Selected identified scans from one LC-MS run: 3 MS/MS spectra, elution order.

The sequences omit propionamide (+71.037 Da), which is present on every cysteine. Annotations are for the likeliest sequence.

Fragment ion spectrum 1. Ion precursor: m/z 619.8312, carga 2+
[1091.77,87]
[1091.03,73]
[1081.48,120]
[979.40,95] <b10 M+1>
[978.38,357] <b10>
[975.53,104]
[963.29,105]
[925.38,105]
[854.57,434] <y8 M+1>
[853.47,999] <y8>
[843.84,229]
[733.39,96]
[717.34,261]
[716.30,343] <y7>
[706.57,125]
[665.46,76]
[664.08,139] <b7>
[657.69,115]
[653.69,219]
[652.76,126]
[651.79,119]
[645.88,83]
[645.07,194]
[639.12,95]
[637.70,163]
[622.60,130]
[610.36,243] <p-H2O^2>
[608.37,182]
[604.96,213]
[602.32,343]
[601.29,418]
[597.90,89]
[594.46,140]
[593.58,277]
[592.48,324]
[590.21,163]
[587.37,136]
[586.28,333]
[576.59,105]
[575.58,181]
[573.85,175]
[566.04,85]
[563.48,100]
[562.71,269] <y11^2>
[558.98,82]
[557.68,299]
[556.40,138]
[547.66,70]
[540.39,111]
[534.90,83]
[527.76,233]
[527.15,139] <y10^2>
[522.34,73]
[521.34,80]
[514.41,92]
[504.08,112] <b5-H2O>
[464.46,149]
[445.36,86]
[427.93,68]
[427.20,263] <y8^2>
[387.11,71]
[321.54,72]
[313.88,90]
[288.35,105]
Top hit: LAEAHAAGQELK via the M+1 peak, very high
Chemical formula: C53H88N16O18; Share of listed intensity explained: 30%; Bonds covered: 6 of 11; Protein's organism: Desulfovibrio falkowii

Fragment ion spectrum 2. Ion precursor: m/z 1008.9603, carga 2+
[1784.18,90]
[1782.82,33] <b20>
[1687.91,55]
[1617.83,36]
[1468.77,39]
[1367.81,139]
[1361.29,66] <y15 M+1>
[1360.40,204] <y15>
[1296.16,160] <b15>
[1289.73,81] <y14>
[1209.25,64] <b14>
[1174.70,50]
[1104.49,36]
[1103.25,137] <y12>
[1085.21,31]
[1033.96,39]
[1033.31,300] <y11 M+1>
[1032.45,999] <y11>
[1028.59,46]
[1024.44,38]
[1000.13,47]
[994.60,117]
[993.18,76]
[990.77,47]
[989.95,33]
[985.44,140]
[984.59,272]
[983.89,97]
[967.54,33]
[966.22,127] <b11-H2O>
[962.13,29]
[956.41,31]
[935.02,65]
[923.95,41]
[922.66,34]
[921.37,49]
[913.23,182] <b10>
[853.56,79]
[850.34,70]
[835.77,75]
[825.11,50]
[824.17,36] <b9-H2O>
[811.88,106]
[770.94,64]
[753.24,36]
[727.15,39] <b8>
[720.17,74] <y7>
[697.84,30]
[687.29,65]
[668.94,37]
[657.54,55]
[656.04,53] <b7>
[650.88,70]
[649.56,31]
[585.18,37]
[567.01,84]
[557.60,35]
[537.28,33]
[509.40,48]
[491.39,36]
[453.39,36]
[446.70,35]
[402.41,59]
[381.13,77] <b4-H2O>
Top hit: APETGAEADAAPGASASAQESK via the M+1 peak, very high
Chemical formula: C81H130N24O36; Share of listed intensity explained: 48%; Bonds covered: 7 of 21; Protein's organism: Desulfovibrio falkowii

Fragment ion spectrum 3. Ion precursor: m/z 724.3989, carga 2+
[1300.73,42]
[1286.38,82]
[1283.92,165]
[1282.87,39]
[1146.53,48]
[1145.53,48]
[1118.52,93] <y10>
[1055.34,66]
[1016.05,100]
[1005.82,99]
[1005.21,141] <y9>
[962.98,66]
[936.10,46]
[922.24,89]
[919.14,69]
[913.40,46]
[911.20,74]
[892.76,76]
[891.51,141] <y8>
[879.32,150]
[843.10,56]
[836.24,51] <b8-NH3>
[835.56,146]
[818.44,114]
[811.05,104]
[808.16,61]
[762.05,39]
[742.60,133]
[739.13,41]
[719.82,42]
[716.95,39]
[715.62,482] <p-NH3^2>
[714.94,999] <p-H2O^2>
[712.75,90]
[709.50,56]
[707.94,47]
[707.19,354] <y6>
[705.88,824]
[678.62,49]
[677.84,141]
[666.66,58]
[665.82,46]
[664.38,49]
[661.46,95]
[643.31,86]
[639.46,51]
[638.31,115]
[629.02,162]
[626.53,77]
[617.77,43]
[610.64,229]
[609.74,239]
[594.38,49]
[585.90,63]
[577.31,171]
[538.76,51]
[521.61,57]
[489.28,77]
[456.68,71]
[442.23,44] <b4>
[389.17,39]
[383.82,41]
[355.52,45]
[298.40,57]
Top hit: QAEINALLYQGVK via the M+1 peak, very high
Chemical formula: C65H107N17O20; Share of listed intensity explained: 30%; Bonds covered: 4 of 12; Protein's organism: Desulfovibrio falkowii

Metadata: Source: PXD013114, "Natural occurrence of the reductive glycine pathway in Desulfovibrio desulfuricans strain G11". Material from Desulfovibrio falkowii was analysed. Sample conditions: strain: G11 (DSM 7057); material: cells; medium: heterotrophic (acetate/H2/CO2/sulphate); time: late exponential phase. The digest was prepared with trypsin. Fragmentation: CID; instrument: LTQ Orbitrap. Expect fragment mass errors of up to 0.5 m/z.